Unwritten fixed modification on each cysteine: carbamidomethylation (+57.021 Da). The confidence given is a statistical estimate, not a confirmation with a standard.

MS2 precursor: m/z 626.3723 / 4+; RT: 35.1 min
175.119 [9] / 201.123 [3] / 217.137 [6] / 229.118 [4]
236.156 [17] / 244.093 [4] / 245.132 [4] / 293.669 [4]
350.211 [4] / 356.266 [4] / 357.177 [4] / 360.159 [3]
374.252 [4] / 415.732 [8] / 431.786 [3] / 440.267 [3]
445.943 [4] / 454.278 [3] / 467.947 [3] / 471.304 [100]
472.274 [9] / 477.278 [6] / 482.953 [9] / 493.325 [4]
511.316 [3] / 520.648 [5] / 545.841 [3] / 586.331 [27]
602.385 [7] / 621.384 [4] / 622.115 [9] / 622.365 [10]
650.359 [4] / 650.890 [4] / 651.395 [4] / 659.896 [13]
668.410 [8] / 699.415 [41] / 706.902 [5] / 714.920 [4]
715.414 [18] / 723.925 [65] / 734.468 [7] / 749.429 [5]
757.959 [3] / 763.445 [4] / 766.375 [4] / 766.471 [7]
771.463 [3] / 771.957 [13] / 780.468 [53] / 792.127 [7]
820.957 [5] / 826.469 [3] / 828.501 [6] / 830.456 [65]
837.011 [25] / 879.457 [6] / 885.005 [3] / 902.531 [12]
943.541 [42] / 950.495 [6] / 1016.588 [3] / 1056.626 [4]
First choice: KKVHQLKDLLDQILMLDPAKR
Estimated confidence: 99%
Not ruled out: none
Chemical formula: C112H196N32O30S; Precursor mass error: +3.4 ppm; Intensity explained: 93%; Species: Homo sapiens; Stretches of unproven order: A19-K20
What each peak is: 471.304 -> y4, 723.925 -> b12^2, 830.456 -> y7, 780.468 -> b13^2, 943.541 -> y8, 699.415 -> y6, 586.331 -> y5, 837.011 -> b14^2, 715.414 -> b12-17^2, 236.156 -> y4^2, 771.957 -> b13-17^2, 659.896 -> b11^2, 902.531 -> b15^2, 622.365 -> precursor-17^4 13C, 622.115 -> precursor-17^4, 482.953 -> b12^3, 472.274 -> y8^2, 175.119 -> y1, 415.732 -> y7^2, 602.385 -> b10^2, 734.468 -> b6, 792.127 -> y20^3, 828.501 -> b14-17^2, 217.137 -> internal LM-28, 820.957 -> y14^2, 749.429 -> y19^3, 520.648 -> b13^3, 706.902 -> y12^2, 714.920 -> b12-18^2, 1056.626 -> y9, 493.325 -> b4, 374.252 -> y3, 650.359 -> y11^2, 244.093 -> internal DQ, 229.118 -> internal DL, 357.177 -> internal LDQ, 651.395 -> b11-18^2 13C, 650.890 -> b11-18^2, 245.132 -> internal LM, 293.669 -> y5^2, 350.211 -> y6^2, 763.445 -> y13^2, 356.266 -> b3, 621.384 -> b5, 545.841 -> b9^2, 885.005 -> y15^2, 771.463 -> b13-18^2, 1016.588 -> b17^2, 431.786 -> b7^2, 454.278 -> y4-17, 360.159 -> internal MLD, 440.267 -> b11^3, 201.123 -> internal DL-28

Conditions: Sample from Homo sapiens. Sample conditions: strain: HEK293T; material: cells; treatment: MAGED2 R446C bait; genotype: MAGED2 R446C. Proteins were digested with trypsin. Note that fragmentation was by HCD.